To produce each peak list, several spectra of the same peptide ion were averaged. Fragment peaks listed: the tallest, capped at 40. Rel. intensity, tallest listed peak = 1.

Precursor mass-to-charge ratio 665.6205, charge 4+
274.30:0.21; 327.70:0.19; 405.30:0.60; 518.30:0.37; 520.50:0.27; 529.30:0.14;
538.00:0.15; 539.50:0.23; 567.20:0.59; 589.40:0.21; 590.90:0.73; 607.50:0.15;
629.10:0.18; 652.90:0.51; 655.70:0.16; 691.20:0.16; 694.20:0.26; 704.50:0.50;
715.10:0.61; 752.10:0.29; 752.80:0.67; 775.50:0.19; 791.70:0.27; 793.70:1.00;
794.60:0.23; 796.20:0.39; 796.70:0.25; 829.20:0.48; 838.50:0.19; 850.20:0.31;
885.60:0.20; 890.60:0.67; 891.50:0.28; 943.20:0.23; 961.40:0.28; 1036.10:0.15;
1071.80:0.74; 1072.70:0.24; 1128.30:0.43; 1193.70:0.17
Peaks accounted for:
* 274.30 = y2
* 405.30 = y3
* 518.30 = y4
* 589.40 = y5
* 704.50 = y6
* 775.50 = y7
* 890.60 = y8
* 961.40 = y9
* 538.00 = y10++
* 539.50 = b11++
* 694.20 = b14++
* 793.70 = b16++
* 850.20 = b17++
* 885.60 = b18++
* 943.20 = b19++
* 1071.80 = b22++
* 1128.30 = b23++
* 1193.70 = b24++
* 1036.10 = b21++ or y20-H2O++
* 891.50 = y8 M+1
Proposed sequence: LGEVTAVPGRPIPVAQLADADALMVR
Assignment confidence: 0.90
PTMs: none | Matched intensity: 52% | Backbone bonds with an ion: 11 of 25 | Taxon: Escherichia coli | Residues the ladder does not order: L1-P11, I12-V14, A15-Q16, V25-R26

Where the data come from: Species: Escherichia coli. Fragmentation by CID. Fragments were measured at unit resolution, so match them within 0.5 m/z.